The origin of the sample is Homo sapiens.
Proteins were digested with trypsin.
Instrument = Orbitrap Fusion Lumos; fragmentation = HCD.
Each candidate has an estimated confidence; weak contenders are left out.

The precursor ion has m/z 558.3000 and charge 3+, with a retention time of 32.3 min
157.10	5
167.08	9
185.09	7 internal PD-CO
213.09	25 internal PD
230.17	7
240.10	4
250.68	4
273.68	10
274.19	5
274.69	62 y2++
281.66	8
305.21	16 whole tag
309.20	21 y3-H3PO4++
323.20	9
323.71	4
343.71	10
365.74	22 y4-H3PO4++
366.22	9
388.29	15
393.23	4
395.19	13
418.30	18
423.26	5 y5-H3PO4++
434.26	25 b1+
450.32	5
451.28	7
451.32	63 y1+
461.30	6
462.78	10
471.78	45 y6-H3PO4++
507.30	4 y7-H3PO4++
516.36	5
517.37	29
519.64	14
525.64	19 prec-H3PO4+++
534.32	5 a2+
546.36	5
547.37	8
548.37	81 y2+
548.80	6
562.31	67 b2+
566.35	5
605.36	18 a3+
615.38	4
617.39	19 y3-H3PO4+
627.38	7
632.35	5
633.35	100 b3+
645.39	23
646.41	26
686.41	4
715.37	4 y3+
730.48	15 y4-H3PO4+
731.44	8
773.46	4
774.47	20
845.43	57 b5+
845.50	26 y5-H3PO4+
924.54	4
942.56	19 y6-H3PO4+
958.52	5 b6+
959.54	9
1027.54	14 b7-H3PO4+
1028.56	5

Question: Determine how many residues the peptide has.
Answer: Its length is 9 residues.

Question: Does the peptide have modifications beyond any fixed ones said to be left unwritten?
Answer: Yes. To report: a TMTpro tag on the N-terminus, phosphorylation on S7 and a TMTpro tag on K9.

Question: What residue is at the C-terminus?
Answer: Residue: lysine (K).

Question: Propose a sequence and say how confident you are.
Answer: {"[TMTpro]-EQAPDIS[Phospho]PK[TMTpro]": "99%"}

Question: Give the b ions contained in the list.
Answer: b1, b2, b3, b5 and b6.

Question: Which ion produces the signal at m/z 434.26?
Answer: Peak m/z 434.26 -> b1+: the first residue (E), charge 1+.